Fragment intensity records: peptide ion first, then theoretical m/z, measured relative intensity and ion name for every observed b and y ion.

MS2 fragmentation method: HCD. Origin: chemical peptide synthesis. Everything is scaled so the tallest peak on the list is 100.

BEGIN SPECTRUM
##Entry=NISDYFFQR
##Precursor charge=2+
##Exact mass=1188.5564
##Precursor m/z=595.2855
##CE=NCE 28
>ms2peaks
175.119; 5 y1
228.134; 16 b2
303.178; 3 y2
315.166; 9 b3
430.193; 2 b4
450.246; 8 y3
538.264; 1 y8^2
597.314; 15 y4
760.378; 22 y5
875.405; 33 y6
962.437; 100 y7
1075.521; 1 y8
END SPECTRUM

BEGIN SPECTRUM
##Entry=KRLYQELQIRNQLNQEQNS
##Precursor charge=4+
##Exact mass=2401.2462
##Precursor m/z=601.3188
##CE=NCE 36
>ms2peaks
106.050; 57 y1
220.093; 34 y2
345.208; 6 b5^2
348.151; 5 y3
409.730; 18 b6^2
443.598; 4 b10^3
466.272; 29 b7^2
481.612; 9 b11^3
524.299; 80 b12^3
530.301; 21 b8^2
561.351; 4 b4
561.993; 14 b13^3
600.008; 26 b14^3
642.694; 24 b15^3
664.893; 13 b10^2
685.708; 10 b16^3
689.409; 9 b5
721.915; 19 b11^2
728.394; 15 b17^3
785.944; 100 b12^2
818.452; 17 b6
842.486; 62 b13^2
899.508; 76 b14^2
931.536; 7 b7
963.537; 26 b15^2
1028.058; 22 b16^2
END SPECTRUM

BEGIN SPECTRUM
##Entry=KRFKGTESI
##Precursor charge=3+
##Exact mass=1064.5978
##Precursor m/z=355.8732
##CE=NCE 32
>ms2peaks
132.102; 100 y1
219.134; 26 y2
280.687; 6 b4^2
285.203; 14 b2
309.198; 11 b5^2
359.722; 20 b6^2
424.243; 22 b7^2
432.272; 28 b3
467.759; 24 b8^2
560.367; 26 b4
617.388; 19 b5
718.436; 10 b6
847.478; 3 b7
END SPECTRUM